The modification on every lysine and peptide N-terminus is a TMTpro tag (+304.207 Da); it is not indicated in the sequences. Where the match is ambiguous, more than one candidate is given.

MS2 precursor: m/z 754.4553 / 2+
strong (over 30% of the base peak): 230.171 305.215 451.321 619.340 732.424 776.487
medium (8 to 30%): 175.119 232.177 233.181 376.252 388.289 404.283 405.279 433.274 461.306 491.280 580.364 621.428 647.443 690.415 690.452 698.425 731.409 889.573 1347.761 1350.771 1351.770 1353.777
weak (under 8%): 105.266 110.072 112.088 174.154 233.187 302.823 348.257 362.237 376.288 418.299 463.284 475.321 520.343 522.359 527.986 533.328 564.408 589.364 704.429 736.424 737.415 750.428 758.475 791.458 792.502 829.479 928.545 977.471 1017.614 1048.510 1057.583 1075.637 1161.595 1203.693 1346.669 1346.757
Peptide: QADLPVEK
Confidence in the match: 0.99
Other candidates: none found
PTMs: only the fixed ones
Precursor error: +3.8 ppm
Intensity explained: 48%
Cleavages seen: 6 of 7
Species: Mus musculus
Peaks accounted for: [(305.215, "cleaved tag"), (405.279, "a1"), (433.274, "b1"), (451.321, "y1"), (580.364, "y2"), (619.340, "b3"), (704.429, "a4"), (732.424, "b4"), (758.475, "y4-18"), (776.487, "y4"), (829.479, "b5"), (889.573, "y5"), (928.545, "b6"), (1057.583, "b7"), (1075.637, "y7")]

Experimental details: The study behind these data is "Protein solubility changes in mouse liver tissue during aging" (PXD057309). The sample comes from Mus musculus. The sample: run type: fraction series; material: liver; fraction: 31. Protein cleavage by trypsin. These are HCD spectra acquired on Orbitrap Exploris 480.